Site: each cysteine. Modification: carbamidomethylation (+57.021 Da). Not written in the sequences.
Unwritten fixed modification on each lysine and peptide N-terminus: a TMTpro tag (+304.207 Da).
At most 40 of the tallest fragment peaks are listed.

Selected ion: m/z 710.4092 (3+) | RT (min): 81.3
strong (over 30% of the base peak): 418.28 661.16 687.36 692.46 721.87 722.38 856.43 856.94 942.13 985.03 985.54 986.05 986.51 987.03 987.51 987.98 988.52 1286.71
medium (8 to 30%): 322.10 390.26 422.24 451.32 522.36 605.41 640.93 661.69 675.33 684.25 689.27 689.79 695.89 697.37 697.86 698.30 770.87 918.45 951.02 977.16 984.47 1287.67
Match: IPGDRPAVVALFATANGR [more likely than not]
Neutral mass: 2128.206 Da
Fragment annotation: 390.26 = a1; 418.28 = b1; 422.24 = b5++; 605.41 = b9++; 640.93 = b10++; 687.36 = b4; 697.37 = b11++; 721.87 = y14++; 856.43 = y17++; 1286.71 = y13; 1287.67 = y13 iso1

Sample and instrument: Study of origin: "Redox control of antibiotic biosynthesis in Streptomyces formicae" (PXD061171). Taxon: Streptomyces formicae. Protease for the digest: trypsin. The peptide ions were fragmented by CID; the mass spectrometer was Orbitrap Eclipse. The fragment scans are low resolution (about ±0.5 m/z).